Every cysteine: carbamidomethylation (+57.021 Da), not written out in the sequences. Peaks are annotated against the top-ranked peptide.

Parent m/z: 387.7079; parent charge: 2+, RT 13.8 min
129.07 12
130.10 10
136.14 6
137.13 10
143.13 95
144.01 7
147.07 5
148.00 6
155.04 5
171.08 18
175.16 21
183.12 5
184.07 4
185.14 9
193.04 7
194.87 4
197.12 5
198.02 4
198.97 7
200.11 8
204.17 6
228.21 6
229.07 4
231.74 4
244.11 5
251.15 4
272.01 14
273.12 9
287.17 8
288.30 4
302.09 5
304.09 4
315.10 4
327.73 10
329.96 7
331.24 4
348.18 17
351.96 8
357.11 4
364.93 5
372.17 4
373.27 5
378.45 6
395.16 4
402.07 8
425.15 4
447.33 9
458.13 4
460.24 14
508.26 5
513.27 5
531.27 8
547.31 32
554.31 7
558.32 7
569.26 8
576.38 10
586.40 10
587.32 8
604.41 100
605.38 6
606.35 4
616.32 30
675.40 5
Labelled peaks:
ion	m/z
y1	175.16
y3	373.27
y4	460.24
y5	531.27
b2	143.13
b3	244.11
b4	315.10
y5-H2O	513.27
a4	287.17
First choice: AATASPTR (favoured, 75%); SQVSTPR (outside chance, 20%)
Different peptides fit this precursor.

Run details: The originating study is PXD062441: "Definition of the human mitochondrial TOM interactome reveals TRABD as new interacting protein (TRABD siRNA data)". organism=Homo sapiens. Proteins were proteolysed with trypsin. Precursors were fragmented using HCD; instrument: Orbitrap Ascend. The fragment scans are low resolution (about ±0.5 m/z).